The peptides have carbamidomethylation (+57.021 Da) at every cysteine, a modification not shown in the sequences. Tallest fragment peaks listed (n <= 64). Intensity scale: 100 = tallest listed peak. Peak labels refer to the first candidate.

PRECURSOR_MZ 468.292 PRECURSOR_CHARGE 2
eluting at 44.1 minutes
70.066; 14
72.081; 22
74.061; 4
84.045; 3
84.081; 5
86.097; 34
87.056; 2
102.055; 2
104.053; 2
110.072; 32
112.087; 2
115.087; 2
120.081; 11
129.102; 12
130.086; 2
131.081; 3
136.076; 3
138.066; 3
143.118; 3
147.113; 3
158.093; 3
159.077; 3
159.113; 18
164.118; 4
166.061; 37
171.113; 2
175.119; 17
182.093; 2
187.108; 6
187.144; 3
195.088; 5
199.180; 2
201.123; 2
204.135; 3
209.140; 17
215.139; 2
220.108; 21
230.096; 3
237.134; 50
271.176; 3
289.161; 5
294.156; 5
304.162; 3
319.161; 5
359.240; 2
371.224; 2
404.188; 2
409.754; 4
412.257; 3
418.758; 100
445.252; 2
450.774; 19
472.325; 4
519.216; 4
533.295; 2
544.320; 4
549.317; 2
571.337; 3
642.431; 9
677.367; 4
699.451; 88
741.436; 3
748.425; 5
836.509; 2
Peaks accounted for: 175.119 y_1, 359.240 y_3, 472.325 y_4, 642.431 y_6, 699.451 y_7, 836.509 y_8, 418.758 y_8^2, 237.134 b_2, 294.156 b_3, 158.093 y_1-17, 271.176 y_2-17, 209.140 a_2, 143.118 internal GL-28, 171.113 internal GL, 195.088 internal HG, 72.081 V immonium, 86.097 L/I immonium, 110.072 H immonium, 112.087 R-17 immonium
Top hit: VHGGLLAIR 99%
Theoretical neutral mass: 934.5712 Da | Intensity explained: 62% | Observed mass: 934.569 Da

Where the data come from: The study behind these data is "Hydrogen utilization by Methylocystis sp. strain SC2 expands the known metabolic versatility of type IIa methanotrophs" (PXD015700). The biological material was derived from Methylocystis hydrogenophila. Sample conditions: strain: SC2; material: cells. Proteolytic enzyme: trypsin. Data acquired on Q Exactive.